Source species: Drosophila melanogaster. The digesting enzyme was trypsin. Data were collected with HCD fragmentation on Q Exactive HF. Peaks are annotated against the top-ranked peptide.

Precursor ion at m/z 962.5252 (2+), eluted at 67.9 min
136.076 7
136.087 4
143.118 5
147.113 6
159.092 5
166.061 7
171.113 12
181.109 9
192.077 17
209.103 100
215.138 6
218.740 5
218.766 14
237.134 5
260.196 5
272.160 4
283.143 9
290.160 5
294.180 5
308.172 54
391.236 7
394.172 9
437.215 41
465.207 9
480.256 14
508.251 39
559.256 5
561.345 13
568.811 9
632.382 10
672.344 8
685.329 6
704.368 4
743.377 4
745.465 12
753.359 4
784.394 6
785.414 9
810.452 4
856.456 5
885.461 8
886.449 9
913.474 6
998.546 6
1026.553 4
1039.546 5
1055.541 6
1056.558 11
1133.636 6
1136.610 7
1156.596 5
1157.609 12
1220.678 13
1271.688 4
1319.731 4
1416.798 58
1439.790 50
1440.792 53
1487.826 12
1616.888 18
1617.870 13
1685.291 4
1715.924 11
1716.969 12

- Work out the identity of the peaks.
  143.118 (GI-28 internal), 147.113 (y1), 171.113 (GI internal), 181.109 (a2), 209.103 (b2), 237.134 (HV internal), 260.196 (y2), 290.160 (b3-18), 308.172 (b3), 391.236 (y3), 437.215 (b4), 480.256 (a5), 508.251 (b5), 559.256 (PVSGSM internal), 561.345 (y5), 632.382 (y6), 704.368 (b7), 745.465 (y7), 1133.636 (y11), 1220.678 (y12), 1319.731 (y13), 1416.798 (y14), 1487.826 (y15), 1616.888 (y16), 1715.924 (y17)

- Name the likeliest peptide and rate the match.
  {"AHVEAPVSGSMILAGIMLK": 0.99}